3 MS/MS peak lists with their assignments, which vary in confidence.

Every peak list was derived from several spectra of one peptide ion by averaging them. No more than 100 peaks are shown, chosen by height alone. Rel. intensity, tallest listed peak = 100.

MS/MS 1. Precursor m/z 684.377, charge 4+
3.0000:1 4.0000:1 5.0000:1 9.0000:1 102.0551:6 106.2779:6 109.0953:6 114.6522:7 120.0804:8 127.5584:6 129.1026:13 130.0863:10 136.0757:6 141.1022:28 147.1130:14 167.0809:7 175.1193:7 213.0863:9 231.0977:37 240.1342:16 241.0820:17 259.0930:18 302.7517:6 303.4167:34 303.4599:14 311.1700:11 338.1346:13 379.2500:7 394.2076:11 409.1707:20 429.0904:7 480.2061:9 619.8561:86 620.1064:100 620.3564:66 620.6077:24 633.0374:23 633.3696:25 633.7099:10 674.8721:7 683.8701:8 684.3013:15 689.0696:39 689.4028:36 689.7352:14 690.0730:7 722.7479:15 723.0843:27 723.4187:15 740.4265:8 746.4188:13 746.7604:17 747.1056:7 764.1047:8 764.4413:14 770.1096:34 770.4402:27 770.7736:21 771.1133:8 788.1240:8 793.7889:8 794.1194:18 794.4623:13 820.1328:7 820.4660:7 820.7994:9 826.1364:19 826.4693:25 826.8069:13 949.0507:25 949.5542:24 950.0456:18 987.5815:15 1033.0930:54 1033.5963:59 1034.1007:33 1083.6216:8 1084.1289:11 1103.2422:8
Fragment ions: 147.1130 y(1), 379.2500 y(6) 2+, 987.5815 y(8), 949.0507 y(16) 2+, 633.0374 y(16) 3+, 1033.0930 y(18) 2+, 689.0696 y(18) 3+, 1083.6216 y(19) 2+, 722.7479 y(19) 3+, 746.4188 y(20) 3+, 770.1096 y(21) 3+, 793.7889 y(22) 3+, 826.1364 y(23) 3+, 619.8561 y(23) 4+, 259.0930 b(2), 129.1026 y(1)-H2O, 130.0863 y(1)-NH3, 241.0820 b(2)-H2O, 338.1346 b(3)-H2O, 409.1707 b(4)-H2O, 480.2061 b(5)-H2O, 102.0551 a(1), 231.0977 a(2), 240.1342 int(PAA), 311.1700 int(PAAA), 620.1064 y(23) 4+ isotope, 620.3564 y(23) 4+ 2nd isotope, 620.6077 y(23) 4+ 3rd isotope, 633.3696 y(16) 3+ isotope, 633.7099 y(16) 3+ 2nd isotope, 689.4028 y(18) 3+ isotope, 689.7352 y(18) 3+ 2nd isotope, 690.0730 y(18) 3+ 3rd isotope, 723.0843 y(19) 3+ isotope, 723.4187 y(19) 3+ 2nd isotope, 746.7604 y(20) 3+ isotope, 747.1056 y(20) 3+ 2nd isotope, 770.4402 y(21) 3+ isotope, 770.7736 y(21) 3+ 2nd isotope, 771.1133 y(21) 3+ 3rd isotope, 794.1194 y(22) 3+ isotope, 794.4623 y(22) 3+ 2nd isotope, 826.4693 y(23) 3+ isotope, 826.8069 y(23) 3+ 2nd isotope, 949.5542 y(16) 2+ isotope, 950.0456 y(16) 2+ 2nd isotope, 1033.5963 y(18) 2+ isotope, 1034.1007 y(18) 2+ 2nd isotope, 1084.1289 y(19) 2+ isotope
Best candidate: EEPAAATPAPTKEEVLLTEIRDLLK, probability 0.90

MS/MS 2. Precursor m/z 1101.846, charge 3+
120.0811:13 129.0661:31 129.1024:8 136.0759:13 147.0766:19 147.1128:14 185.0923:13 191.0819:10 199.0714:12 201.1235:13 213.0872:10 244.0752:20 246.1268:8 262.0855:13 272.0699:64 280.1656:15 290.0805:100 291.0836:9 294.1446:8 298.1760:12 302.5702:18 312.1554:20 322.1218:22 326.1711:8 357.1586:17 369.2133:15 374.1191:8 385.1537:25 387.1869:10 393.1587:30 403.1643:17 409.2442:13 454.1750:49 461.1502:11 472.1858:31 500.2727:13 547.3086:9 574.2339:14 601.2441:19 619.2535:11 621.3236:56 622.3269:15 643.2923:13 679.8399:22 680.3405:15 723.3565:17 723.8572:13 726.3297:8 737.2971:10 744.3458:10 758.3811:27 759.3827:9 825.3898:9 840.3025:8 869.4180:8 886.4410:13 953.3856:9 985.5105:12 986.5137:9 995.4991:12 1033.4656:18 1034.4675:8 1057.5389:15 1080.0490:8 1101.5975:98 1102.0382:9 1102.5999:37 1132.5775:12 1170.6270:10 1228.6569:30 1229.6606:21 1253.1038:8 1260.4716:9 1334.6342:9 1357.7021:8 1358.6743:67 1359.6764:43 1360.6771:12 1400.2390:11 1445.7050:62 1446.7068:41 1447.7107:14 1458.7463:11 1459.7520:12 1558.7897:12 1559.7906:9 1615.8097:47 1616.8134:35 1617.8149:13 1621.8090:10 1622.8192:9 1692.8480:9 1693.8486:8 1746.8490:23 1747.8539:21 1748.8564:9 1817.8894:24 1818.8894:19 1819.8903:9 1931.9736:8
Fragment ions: 147.1128 y(1), 409.2442 y(3), 621.3236 y(5), 758.3811 y(6), 886.4410 y(7), 985.5105 y(8), 1132.5775 y(9), 1358.6743 y(11), 679.8399 y(11) 2+, 1445.7050 y(12), 723.3565 y(12) 2+, 1558.7897 y(13), 1615.8097 y(14), 1746.8490 y(15), 1817.8894 y(16), 290.0805 b(2), 403.1643 b(3), 1260.4716 b(10), 129.1024 y(1)-H2O, 869.4180 y(7)-NH3, 272.0699 b(2)-H2O, 385.1537 b(3)-H2O, 472.1858 b(4)-H2O, 619.2535 b(5)-H2O, 262.0855 a(2), 185.0923 int(SP), 201.1235 int(IS), 213.0872 int(PD), 280.1656 int(ISP-H2O), 298.1760 int(ISP), 374.1191 int(DEE), 461.1502 int(SDEE), 120.0811 Imm-F, 136.0759 Imm-Y, 291.0836 b(2) isotope, 622.3269 y(5) isotope, 680.3405 y(11) 2+ isotope, 723.8572 y(12) 2+ isotope, 759.3827 y(6) isotope, 986.5137 y(8) isotope, 1359.6764 y(11) isotope, 1360.6771 y(11) 2nd isotope, 1446.7068 y(12) isotope, 1447.7107 y(12) 2nd isotope, 1559.7906 y(13) isotope, 1616.8134 y(14) isotope, 1617.8149 y(14) 2nd isotope, 1747.8539 y(15) isotope, 1748.8564 y(15) 2nd isotope, 1818.8894 y(16) isotope, 1819.8903 y(16) 2nd isotope
Best candidate: EC(+57.02)ISFYSDEELLAMGISPEFVQHPDYVK, probability 0.99

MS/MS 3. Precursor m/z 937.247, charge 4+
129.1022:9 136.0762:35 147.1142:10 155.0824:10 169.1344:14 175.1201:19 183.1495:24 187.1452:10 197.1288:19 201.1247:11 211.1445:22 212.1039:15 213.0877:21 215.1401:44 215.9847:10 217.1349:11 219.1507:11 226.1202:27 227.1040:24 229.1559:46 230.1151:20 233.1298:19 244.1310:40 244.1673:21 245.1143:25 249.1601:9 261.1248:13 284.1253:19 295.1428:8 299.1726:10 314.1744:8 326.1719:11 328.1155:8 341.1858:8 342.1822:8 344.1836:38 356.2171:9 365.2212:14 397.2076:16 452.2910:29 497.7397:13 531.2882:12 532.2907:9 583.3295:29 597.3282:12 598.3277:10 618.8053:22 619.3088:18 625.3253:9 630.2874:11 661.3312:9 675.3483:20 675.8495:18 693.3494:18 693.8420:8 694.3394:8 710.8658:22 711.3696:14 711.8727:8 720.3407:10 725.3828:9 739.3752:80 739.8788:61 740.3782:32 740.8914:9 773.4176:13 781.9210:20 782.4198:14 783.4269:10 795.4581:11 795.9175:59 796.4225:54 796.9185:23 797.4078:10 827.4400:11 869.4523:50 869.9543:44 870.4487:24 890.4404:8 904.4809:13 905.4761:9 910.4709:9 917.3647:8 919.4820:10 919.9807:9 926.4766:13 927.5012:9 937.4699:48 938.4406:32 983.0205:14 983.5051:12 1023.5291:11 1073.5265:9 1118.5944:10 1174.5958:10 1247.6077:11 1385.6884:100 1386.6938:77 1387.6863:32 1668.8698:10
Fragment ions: 175.1201 y(1), 531.2882 y(5), 773.4176 y(7), 1174.5958 y(10), 1385.6884 y(12), 693.3494 y(12) 2+, 1668.8698 y(15), 630.2874 b(6), 497.7397 b(9) 2+, 618.8053 b(11) 2+, 675.3483 b(12) 2+, 710.8658 b(13) 2+, 739.3752 b(14) 2+, 795.9175 b(15) 2+, 869.4523 b(16) 2+, 983.0205 b(18) 2+, 740.8914 y(13)-H2O 2+, 910.4709 b(17)-NH3 2+, 226.1202 int(VSG-H2O), 244.1310 int(VSG), 299.1726 int(QIG), 314.1744 int(ELA), 356.2171 int(IEL), 532.2907 y(5) isotope, 619.3088 b(11) 2+ isotope, 675.8495 b(12) 2+ isotope, 693.8420 y(12) 2+ isotope, 694.3394 y(12) 2+ 2nd isotope, 711.3696 b(13) 2+ isotope, 711.8727 b(13) 2+ 2nd isotope, 739.8788 b(14) 2+ isotope, 740.3782 b(14) 2+ 2nd isotope, 796.4225 b(15) 2+ isotope, 796.9185 b(15) 2+ 2nd isotope, 797.4078 b(15) 2+ 3rd isotope, 869.9543 b(16) 2+ isotope, 870.4487 b(16) 2+ 2nd isotope, 1386.6938 y(12) isotope, 1387.6863 y(12) 2nd isotope
Best candidate: DRVSGDIHNIELAGIFVQIGLLPNTNWLEGAVER, probability 0.80; else DRVSGN(+0.98)IHNIELAGIFVQIGLLPNTNWLEGAVER, probability 0.10

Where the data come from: Organism of origin: Escherichia coli. Fragmentation type: HCD.